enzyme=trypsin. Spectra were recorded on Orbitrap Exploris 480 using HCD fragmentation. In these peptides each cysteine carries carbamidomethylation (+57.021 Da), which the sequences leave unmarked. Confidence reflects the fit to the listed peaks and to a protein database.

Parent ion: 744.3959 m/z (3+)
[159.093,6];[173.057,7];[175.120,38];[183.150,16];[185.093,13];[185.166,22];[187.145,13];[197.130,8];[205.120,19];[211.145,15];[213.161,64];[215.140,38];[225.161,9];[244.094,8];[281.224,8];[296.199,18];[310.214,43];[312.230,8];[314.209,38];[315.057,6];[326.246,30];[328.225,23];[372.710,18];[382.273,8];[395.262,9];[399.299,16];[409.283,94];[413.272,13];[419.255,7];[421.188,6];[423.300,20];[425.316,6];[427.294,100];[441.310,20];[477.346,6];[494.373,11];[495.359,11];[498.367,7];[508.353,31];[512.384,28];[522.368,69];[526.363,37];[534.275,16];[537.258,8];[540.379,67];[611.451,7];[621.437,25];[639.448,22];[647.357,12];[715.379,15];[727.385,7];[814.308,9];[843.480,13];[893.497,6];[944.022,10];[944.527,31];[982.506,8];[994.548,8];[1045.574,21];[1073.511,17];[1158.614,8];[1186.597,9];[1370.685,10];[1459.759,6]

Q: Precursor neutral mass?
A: 2230.166 Da, found by subtracting 1.00728 from the m/z and multiplying the difference by 3.

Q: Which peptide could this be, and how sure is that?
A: GDATTLRPTCITTVPLIMDR
Posterior probability: 99%
Lower-ranked matches: n/a

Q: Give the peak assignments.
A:
- y1, 175.120
- y3, 421.188
- y4, 534.275
- y5, 647.357
- y6^2+, 372.710
- y7, 843.480
- y8, 944.527
- y9, 1045.574
- y15^2+, 893.497
- y16^2+, 944.022
- y17^2+, 994.548
- b2, 173.057
- b3, 244.094
- b7, 715.379
- b10, 1073.511
- b10^2+, 537.258
- b11, 1186.597
- y6-NH3, 727.385
- b13-H2O, 1370.685
- VPL internal, 310.214
- VPLI internal, 423.300

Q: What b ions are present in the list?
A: b2, b3, b7, b10 and b11.

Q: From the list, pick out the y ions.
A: y1, y3, y4, y5, y6, y7, y8, y9, y15, y16 and y17.

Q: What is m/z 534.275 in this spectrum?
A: Ion: y4. m/z: 534.275. Corresponds to the last 4 residues (IMDR), charge 1+.

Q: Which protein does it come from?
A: long-chain-fatty-acid--CoA ligase (A0A8R2DK44), residues 381 to 400; it is shared, with other genes numbering 3.